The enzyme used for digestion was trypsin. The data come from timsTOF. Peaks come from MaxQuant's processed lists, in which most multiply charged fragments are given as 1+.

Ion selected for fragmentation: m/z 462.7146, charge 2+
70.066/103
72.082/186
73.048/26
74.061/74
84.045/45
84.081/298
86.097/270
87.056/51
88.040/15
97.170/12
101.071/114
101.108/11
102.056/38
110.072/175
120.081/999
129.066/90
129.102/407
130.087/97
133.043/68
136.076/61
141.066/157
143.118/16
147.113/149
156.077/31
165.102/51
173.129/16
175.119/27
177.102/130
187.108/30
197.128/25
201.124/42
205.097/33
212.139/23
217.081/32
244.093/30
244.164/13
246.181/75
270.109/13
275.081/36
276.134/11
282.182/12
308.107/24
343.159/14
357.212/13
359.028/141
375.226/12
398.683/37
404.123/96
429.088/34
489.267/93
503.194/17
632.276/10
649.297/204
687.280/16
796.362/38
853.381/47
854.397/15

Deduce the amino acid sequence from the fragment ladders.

The precursor is at m/z 462.7146, its charge is 2+, and its neutral mass is 923.415 Da.

y series, reading in from the C-terminus, initial value water plus a proton (19.018):
y1 147.113: +128.095 = K
y2 246.181: +99.068 = V
y3 375.226: +129.045 = E
y4 489.267: +114.041 = N
y5 649.297: +160.030 = C(+57.02)
y6 796.362: +147.065 = F
y7 853.381: +57.019 = G
Step from the last y ion to MH+: 71.04 = A

From the N-terminus, the b series, with one proton (1.007) as its origin:
b 129.066: +128.059 = tentatively Q, or A + G, order unknown
b 276.134: +147.068 = F

The peptide in the match is AGFC(cam)NEVK, at 923.417 Da by calculation.

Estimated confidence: 99%
Peak annotations: 120.081 -> imm. F, 129.102 -> y_1-H2O, 84.081 -> imm. K-NH3, 649.297 -> y_5, 72.082 -> imm. V, 147.113 -> y_1, 177.102 -> int GF-CO, 101.071 -> a_2, 130.087 -> y_1-NH3, 404.123 -> int C(cam)NE, 489.267 -> y_4, 129.066 -> b_2, 246.181 -> y_2, 133.043 -> imm. C(cam), 87.056 -> imm. N, 853.381 -> y_7, 84.045 -> imm. E-H2O, 102.056 -> imm. E, 796.362 -> y_6, 398.683 -> y_6^2, 275.081 -> int C(cam)N, 205.097 -> int GF, 244.093 -> int NE, 308.107 -> int FC(cam), 503.194 -> int C(cam)NEV, 343.159 -> int NEV, 357.212 -> y_3-H2O, 375.226 -> y_3, 101.108 -> imm. K, 276.134 -> b_3, 632.276 -> y_5-NH3